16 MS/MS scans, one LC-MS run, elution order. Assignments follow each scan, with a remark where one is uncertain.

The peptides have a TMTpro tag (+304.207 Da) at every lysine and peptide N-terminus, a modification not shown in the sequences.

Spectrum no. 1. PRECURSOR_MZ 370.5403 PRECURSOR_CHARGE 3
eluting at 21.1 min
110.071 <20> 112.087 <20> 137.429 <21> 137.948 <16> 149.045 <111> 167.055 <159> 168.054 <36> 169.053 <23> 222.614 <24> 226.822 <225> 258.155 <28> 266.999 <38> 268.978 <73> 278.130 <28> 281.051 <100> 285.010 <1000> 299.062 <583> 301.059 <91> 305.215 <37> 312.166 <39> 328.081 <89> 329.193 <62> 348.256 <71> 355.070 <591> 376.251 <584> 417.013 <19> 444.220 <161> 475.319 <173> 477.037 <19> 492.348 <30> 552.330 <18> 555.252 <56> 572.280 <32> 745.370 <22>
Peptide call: unassigned
Measured neutral mass: 1108.599 Da

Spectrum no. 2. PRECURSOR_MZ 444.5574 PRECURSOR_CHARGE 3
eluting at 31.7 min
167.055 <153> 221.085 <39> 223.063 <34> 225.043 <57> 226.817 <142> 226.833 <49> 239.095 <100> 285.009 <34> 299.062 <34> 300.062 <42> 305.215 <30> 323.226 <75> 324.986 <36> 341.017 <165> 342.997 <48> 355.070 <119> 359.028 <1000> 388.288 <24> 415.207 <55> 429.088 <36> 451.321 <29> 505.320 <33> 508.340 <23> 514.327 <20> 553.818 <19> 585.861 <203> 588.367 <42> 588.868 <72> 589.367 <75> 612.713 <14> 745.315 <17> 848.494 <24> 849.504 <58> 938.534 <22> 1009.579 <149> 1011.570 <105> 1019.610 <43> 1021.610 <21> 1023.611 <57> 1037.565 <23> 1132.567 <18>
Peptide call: unidentified
Measured neutral mass: 1330.650 Da

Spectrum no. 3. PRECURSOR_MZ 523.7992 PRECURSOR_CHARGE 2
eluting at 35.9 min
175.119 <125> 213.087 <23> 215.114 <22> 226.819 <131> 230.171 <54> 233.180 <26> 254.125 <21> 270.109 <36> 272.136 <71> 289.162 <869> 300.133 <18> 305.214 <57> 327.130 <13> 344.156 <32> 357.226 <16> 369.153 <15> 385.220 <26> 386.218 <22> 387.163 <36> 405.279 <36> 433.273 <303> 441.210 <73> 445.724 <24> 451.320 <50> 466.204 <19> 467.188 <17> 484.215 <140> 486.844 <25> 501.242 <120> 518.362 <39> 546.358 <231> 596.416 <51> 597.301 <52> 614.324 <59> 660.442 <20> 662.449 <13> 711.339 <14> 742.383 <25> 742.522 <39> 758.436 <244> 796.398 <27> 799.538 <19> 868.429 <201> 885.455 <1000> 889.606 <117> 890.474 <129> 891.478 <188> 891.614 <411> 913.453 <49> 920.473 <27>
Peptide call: QLPDGGR
Match confidence: outside chance, 25%
Not ruled out: nothing close
Measured neutral mass: 1045.584 Da
Labelled peaks:
y1 175.119
PD internal 213.087
y2-17 215.114
PDG internal 270.109
y3-17 272.136
y3 289.162
intact tag 305.214
PDGG internal 327.130
y4-17 387.163
a1 405.279
b1 433.273
y5-17 484.215
y5 501.242
a2 518.362
b2 546.358
y6-17 597.301
y6 614.324
b4 758.436

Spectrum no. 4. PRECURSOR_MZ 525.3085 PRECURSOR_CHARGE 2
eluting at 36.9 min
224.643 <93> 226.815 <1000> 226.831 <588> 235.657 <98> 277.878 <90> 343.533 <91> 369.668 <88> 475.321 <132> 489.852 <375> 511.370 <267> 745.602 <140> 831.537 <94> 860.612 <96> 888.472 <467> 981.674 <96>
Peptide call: unidentified
Measured neutral mass: 1048.602 Da

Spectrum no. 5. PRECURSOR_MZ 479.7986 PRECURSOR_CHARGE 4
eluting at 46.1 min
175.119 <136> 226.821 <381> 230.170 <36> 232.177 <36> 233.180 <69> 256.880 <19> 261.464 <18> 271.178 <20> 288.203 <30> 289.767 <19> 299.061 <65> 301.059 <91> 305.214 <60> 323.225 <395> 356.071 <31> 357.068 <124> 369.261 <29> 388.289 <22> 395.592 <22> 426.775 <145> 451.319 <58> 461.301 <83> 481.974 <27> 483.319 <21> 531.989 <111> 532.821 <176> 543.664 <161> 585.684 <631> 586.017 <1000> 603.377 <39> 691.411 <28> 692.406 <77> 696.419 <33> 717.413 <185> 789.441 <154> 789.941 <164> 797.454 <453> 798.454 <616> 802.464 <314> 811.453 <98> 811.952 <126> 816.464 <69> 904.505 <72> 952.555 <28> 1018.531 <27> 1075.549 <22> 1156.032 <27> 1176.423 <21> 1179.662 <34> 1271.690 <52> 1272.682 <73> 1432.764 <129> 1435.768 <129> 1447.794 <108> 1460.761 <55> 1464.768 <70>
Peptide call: KDAGKESLR
Match confidence: uncertain, 55%
Not ruled out: nothing close
Measured neutral mass: 1915.165 Da
Labelled peaks:
y1 175.119
y2-17 271.178
y2 288.203
intact tag 305.214
b1^2 369.261
b2^2 426.775
y7^2 532.821
b7^3 543.664
y8 1179.662

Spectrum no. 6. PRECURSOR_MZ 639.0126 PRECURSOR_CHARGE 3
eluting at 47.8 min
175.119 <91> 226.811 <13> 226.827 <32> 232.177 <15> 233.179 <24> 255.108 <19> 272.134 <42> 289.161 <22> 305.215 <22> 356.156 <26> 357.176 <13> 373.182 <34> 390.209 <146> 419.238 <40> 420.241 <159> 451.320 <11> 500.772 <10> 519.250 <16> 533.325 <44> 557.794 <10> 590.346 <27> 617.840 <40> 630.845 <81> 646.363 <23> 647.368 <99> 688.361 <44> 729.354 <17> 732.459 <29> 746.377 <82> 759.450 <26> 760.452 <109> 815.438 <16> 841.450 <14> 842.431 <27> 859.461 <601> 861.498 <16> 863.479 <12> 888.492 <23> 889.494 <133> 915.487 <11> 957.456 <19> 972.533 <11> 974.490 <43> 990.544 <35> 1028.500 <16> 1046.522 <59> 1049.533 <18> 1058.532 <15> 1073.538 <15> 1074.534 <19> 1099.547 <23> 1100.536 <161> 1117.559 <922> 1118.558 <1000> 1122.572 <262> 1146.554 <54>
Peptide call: QLETSHNIPSESLR
Match confidence: uncertain, 40%
Not ruled out: nothing close
Measured neutral mass: 1914.016 Da
Labelled peaks:
y1 175.119
intact tag 305.215
b6^2 500.772
b7^2 557.794
y6 688.361
b5 863.479
y8 915.487
Probably co-isolated: DIGGLETNR (2+), giving y2 289.161, y3 390.209, y4 519.250, b2 533.325, b3 590.346, b4 647.368, y7 746.377, b5 760.452, y8 859.461, b6 889.494, b7 990.544

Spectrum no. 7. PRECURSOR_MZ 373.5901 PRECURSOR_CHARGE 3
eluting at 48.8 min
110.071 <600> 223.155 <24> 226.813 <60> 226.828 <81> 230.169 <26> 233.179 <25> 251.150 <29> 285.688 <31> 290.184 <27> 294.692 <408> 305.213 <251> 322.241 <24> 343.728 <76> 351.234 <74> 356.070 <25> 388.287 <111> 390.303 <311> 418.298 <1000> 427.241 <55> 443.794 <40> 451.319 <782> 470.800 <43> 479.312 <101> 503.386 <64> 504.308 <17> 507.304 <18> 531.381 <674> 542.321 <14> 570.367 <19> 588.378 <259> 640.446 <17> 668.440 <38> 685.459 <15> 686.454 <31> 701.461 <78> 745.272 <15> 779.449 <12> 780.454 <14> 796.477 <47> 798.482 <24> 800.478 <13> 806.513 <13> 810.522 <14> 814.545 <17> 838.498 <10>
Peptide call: not identified
Measured neutral mass: 1117.748 Da

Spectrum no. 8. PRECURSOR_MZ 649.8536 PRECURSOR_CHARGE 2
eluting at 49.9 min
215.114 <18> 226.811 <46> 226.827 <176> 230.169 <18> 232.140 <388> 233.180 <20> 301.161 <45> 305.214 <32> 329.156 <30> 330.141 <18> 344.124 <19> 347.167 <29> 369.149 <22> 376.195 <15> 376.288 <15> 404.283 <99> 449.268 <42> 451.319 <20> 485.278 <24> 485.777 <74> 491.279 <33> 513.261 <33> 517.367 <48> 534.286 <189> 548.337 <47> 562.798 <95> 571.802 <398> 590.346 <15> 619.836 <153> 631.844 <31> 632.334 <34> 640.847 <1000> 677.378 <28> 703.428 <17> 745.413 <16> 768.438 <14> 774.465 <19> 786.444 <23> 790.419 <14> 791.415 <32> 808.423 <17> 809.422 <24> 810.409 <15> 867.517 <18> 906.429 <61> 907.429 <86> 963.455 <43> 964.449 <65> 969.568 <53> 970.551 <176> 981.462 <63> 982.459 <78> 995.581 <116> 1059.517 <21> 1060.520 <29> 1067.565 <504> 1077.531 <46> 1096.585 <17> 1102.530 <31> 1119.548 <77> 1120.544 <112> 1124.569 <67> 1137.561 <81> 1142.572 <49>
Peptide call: unknown
Measured neutral mass: 1297.693 Da

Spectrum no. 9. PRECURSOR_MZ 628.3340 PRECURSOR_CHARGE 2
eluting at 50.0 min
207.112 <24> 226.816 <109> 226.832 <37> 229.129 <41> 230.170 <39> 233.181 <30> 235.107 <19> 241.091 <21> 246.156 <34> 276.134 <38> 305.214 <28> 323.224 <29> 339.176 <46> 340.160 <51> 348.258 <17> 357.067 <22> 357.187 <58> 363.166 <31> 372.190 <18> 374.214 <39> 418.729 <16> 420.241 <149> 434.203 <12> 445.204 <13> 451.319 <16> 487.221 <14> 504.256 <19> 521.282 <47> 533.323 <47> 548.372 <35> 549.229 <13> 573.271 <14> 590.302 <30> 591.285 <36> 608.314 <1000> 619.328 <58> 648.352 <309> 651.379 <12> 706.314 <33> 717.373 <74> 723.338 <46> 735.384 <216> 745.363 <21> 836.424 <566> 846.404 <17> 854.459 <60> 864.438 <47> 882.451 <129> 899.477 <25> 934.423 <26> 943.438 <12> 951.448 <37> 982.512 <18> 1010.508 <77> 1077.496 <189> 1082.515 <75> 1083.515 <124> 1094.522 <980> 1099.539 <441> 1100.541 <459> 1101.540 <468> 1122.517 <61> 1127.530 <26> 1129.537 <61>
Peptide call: DIDSFQAR
Match confidence: secure, 98%
Not ruled out: nothing close
Modified residues: only the fixed ones; Measured neutral mass: 1254.653 Da
Labelled peaks:
SF-28 internal 207.112
y2-17 229.129
SF internal 235.107
y2 246.156
FQ internal 276.134
intact tag 305.214
y3-17 357.187
SFQ internal 363.166
y3 374.214
b1 420.241
SFQA internal 434.203
y4-17 504.256
y4 521.282
b2 533.323
y5-18 590.302
y5-17 591.285
y5 608.314
precursor-18^2 619.328
b3 648.352
y6-17 706.314
b4-18 717.373
y6 723.338
b4 735.384
y7 836.424
a5 854.459
b5-18 864.438
b5 882.451
a6 982.512
b6 1010.508

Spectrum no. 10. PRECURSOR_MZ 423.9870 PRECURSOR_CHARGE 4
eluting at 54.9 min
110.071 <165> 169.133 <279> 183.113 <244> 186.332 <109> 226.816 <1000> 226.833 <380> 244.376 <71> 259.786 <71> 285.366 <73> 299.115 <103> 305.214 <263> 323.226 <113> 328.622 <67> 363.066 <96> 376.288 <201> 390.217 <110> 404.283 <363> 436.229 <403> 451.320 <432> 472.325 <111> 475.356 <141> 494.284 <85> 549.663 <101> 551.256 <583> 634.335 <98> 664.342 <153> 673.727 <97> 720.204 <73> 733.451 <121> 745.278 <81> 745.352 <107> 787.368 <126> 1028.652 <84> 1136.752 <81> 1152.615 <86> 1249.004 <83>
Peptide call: unidentified
Measured neutral mass: 1691.919 Da

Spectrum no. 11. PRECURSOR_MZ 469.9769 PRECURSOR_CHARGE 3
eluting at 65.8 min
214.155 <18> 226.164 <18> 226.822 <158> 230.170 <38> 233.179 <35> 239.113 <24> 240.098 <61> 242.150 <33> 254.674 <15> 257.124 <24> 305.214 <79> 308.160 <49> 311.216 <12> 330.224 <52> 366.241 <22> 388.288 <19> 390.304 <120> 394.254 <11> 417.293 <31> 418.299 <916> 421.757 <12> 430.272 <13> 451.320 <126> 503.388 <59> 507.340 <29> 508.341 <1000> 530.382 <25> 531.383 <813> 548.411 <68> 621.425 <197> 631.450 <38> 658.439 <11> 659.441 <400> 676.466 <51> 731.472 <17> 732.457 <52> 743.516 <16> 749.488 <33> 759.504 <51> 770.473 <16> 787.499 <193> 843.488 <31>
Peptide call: LIQQIGK
Match confidence: probable, 90%
Not ruled out: nothing close
Modified residues: only the fixed ones; Measured neutral mass: 1406.909 Da
Labelled peaks:
IQ-28 internal 214.155
y1^2 226.164
IQ internal 242.150
y2^2 254.674
QQ internal 257.124
intact tag 305.214
y3^2 311.216
a1 390.304
b1 418.299
y1 451.320
a2 503.388
y2 508.341
b2 531.383
y3 621.425
a3 631.450
b3 659.441
y4-18 731.472
y4-17 732.457
y4 749.488
a4 759.504
b4-17 770.473
b4 787.499

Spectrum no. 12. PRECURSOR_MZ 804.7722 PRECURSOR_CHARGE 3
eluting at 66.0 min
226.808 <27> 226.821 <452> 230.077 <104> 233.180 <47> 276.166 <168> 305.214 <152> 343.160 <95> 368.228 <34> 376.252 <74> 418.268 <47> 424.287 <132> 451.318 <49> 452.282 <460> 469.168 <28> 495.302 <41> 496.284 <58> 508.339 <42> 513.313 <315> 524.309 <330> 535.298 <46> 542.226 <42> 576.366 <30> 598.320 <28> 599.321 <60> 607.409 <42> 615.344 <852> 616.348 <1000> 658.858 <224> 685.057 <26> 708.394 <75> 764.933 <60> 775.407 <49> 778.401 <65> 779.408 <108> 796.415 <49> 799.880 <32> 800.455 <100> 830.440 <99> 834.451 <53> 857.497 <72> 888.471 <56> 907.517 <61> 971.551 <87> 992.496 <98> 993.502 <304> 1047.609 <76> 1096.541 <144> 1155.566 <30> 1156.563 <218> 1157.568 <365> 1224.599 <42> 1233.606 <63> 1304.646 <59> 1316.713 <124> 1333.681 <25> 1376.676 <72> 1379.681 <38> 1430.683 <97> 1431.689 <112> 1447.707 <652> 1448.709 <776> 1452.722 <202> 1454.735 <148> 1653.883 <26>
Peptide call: unidentified
Measured neutral mass: 2411.295 Da

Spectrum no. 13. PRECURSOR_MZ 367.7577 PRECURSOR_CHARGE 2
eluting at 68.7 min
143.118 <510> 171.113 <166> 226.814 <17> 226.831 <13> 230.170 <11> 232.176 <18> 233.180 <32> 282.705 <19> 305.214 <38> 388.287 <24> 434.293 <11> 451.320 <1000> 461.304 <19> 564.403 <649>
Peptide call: unknown
Measured neutral mass: 733.501 Da

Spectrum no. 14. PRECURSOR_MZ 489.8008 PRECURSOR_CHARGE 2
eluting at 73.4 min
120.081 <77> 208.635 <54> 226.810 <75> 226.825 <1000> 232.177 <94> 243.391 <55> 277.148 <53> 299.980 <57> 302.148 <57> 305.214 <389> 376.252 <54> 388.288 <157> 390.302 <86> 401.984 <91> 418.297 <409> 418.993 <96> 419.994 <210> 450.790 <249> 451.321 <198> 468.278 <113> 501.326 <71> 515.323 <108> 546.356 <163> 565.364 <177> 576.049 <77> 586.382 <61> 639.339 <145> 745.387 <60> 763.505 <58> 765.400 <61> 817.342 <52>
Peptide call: not identified
Measured neutral mass: 977.587 Da

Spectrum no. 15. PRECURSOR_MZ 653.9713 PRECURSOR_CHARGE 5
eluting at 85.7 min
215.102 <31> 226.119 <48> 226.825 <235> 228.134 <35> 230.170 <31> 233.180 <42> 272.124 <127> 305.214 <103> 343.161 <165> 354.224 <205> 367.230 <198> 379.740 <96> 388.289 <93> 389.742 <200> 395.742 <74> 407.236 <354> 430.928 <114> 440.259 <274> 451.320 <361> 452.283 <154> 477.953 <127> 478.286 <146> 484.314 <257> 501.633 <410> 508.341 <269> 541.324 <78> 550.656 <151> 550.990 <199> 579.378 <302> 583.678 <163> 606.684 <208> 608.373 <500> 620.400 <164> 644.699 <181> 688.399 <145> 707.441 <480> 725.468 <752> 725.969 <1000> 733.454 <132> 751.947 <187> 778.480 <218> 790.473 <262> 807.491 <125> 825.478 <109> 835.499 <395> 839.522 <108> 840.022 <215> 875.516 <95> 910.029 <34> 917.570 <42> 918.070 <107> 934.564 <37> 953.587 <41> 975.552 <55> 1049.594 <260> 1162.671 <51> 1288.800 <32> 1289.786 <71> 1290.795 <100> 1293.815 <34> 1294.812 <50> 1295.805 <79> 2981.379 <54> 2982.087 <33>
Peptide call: ETKHDVIAFVSNLAENVGPQGK
Match confidence: probable, 95%
Not ruled out: nothing close
Modified residues: only the fixed ones; Measured neutral mass: 3264.820 Da
Labelled peaks:
intact tag 305.214
ENV internal 343.161
y4^2 367.230
y5^2 395.742
b5^3 407.236
b6^3 440.259
y1 451.320
b7^3 477.953
b7^3 13C 478.286
b8^3 501.633
y2 508.341
b9^3 550.656
b9^3 13C 550.990
b10^3 583.678
b13^3 688.399
y4 733.454
b8^2 751.947
y5 790.473
b9^2 825.478
b12^2 975.552
Probably co-isolated: FVGVAGVDLPLKDLQK (4+), giving y2 579.378, b3 608.373, b4 707.441, b5 778.480, y4 807.491, b6 835.499, b7 934.564, b8 1049.594

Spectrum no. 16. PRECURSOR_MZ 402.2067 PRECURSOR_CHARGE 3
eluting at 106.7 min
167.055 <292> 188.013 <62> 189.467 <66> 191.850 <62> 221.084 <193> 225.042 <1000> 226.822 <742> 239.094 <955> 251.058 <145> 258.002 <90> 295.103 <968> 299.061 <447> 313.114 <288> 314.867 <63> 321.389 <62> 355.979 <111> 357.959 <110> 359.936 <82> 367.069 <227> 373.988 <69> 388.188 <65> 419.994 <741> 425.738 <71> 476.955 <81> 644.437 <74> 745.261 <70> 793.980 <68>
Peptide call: no reliable match
Measured neutral mass: 1203.598 Da

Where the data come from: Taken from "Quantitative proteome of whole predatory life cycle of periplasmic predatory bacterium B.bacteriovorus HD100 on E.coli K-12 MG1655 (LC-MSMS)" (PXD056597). The sample was prepared from Bdellovibrio bacteriovorus HD100. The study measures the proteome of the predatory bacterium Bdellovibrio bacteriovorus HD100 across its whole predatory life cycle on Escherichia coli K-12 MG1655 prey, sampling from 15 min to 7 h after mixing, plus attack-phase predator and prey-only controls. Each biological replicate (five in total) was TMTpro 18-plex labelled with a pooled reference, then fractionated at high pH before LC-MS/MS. Proteins were digested with trypsin. MS used: Orbitrap Fusion Lumos.